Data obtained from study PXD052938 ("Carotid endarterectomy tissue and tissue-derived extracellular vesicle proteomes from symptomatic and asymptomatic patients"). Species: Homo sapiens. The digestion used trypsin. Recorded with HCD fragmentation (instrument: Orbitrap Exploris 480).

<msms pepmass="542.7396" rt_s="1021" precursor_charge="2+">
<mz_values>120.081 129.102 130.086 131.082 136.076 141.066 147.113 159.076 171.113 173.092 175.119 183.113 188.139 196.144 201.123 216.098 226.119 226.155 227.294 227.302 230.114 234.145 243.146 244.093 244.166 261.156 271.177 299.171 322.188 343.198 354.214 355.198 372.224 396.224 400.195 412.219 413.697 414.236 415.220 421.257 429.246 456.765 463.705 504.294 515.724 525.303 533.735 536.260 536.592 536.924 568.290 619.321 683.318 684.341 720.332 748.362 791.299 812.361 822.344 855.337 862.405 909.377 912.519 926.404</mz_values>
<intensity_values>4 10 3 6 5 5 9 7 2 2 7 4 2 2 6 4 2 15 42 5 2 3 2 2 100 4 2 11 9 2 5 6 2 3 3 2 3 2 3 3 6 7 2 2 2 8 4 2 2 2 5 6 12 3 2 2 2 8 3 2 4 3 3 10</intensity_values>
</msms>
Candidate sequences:
- GTNEDM[+15.9949]VFR (secure)
Modified residues: oxidation on M6 | Formula: C44H69N13O17S | Monoisotopic mass: 1083.4655 Da | Error: -0.8 ppm | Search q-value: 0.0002 | Protein match: EGF-like repeat and discoidin I-like domain-containing protein 3 (EDIL3, O43854) | Order not fixed by the main ion series: G1-T2
Peak identities:
175.119: y1
322.188: y2
421.257: y3
568.290: y4
683.318: y5
812.361: y6
926.404: y7
463.705: y7++
159.076: b2
504.294: y4-CH4SO
619.321: y5-CH4SO
748.362: y6-CH4SO
862.405: y7-CH4SO
909.377: y7-NH3
141.066: b2-H2O
131.082: a2
533.735: prec-H2O++
120.081: imm F